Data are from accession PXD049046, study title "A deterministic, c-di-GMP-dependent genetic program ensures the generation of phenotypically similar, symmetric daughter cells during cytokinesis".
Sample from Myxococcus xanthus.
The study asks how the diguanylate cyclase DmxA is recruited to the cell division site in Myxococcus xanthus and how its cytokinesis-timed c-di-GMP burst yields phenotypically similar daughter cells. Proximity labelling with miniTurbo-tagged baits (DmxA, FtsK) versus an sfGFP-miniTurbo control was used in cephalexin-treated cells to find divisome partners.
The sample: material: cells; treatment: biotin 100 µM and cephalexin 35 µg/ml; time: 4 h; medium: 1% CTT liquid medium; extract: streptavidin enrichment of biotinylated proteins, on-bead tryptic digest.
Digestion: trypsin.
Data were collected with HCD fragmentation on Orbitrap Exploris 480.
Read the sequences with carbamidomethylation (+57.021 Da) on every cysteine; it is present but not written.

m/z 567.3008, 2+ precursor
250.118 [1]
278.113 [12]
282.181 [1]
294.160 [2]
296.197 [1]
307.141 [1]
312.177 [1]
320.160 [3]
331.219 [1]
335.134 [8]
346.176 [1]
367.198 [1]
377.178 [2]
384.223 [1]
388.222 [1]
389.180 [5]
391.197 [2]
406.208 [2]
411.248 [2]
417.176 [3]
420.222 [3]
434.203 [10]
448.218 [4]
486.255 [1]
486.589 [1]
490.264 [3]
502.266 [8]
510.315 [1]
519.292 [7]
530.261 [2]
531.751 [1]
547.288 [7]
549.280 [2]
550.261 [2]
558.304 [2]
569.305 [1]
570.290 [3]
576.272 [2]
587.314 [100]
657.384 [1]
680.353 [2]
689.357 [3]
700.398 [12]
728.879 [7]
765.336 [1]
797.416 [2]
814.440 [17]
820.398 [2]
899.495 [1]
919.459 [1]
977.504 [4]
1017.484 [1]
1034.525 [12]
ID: VGYNIPLSDR
Conf.: confident, 99%
Mods: none
Monoisotopic mass: 1132.5877 Da
Matched intensity: 78%
Backbone bonds with an ion: 7 of 9
Assignments:
377.178  y3
490.264  y4
587.314  y5
294.160  y5 2+
700.398  y6
814.440  y7
977.504  y8
1034.525  y9
320.160  b3
434.203  b4
547.288  b5
569.305  y5-H2O
570.290  y5-NH3
797.416  y7-NH3
417.176  b4-NH3
530.261  b5-NH3
406.208  a4
519.292  a5
250.118  internal-YN-CO
278.113  internal-YN
335.134  internal-GYN
391.197  internal-YNI
448.218  internal-GYNI